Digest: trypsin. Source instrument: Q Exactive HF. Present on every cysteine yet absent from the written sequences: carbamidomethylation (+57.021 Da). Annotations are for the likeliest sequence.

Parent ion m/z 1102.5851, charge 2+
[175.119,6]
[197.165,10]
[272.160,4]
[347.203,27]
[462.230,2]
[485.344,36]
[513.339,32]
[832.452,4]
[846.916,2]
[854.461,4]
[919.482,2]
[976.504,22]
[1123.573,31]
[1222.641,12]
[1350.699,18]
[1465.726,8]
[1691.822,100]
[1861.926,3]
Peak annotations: y1 at 175.119, y3 at 347.203, y4 at 462.230, y8 at 832.452, y9 at 919.482, y10 at 976.504, y11 at 1123.573, y12 at 1222.641, y13 at 1350.699, y14 at 1465.726, y16 at 1691.822, y18 at 1861.926, b5 at 513.339, b8 at 854.461, a5 at 485.344, internal-ITG at 272.160
Peptide candidates:
* KITGLPEN[Deamidated]QVFGSGTVLDTAR [0.99]
Mods: deamidation on N8
Elemental formula: C96H158N26O33
Precursor error: +3.3 ppm
Matched intensity: 97%
Measured neutral mass: 2203.156 Da
Residues the ladder does not order: K1-T3, G4-L5, P6-E7, G14-L17, T19-A20